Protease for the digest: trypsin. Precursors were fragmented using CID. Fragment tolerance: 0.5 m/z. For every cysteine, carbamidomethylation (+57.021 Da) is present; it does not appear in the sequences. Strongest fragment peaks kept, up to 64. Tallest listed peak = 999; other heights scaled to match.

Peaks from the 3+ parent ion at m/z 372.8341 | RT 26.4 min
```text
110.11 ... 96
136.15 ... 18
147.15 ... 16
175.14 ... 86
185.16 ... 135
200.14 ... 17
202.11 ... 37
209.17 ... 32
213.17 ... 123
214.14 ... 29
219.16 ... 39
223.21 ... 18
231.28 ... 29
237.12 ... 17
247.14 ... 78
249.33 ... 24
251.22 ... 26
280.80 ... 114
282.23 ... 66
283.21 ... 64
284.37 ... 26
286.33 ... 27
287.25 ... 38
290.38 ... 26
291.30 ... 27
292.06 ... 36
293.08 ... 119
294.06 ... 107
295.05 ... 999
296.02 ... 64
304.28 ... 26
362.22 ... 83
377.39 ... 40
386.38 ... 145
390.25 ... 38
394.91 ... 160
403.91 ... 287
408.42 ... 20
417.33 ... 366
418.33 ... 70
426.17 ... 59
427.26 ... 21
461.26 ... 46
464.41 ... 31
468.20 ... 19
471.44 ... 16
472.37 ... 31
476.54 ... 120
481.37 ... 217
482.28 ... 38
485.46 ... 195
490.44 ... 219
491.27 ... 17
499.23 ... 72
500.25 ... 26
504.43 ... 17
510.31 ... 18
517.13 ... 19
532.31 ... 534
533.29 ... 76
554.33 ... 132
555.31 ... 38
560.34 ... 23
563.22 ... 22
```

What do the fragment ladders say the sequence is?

The precursor is at m/z 372.8341, its charge is 3+, and its neutral mass is 1115.480 Da.

For the y series, read from the C-terminus and start from water plus a proton (19.018):
y1 175.14: +156.12 = R
y2 304.28: +129.14 = E
y3 417.33: +113.05 = L/I
y4 554.33: +137.00 = H
Gap from the last y ion to MH+: 562.16 = a stretch of undetermined residues

The b ions, taken from the N-terminus, build up from a proton (1.007):
b? 426.17: +425.16 = a stretch of undetermined residues
b? 563.22: +137.05 = H

Partial sequence: [425.16]HHLER. L = Leu or Ile.

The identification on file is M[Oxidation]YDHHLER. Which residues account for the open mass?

425.16 = M[Oxidation]YD (calculated 425.126)
The peptide's calculated mass is 1115.482 Da.

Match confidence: 0.99
Explained peaks:
| m/z | ion |
|---|---|
| 110.11 | imm(H) |
| 175.14 | y1 |
| 293.08 | b2-H2O |
| 304.28 | y2 |
| 394.91 | y6-H2O^2 |
| 403.91 | y6^2 |
| 417.33 | y3 |
| 418.33 | y3 iso1 |
| 426.17 | b3 |
| 427.26 | b3 iso1 |
| 485.46 | y7^2 |
| 554.33 | y4 |
| 555.31 | y4 iso1 |
| 563.22 | b4 |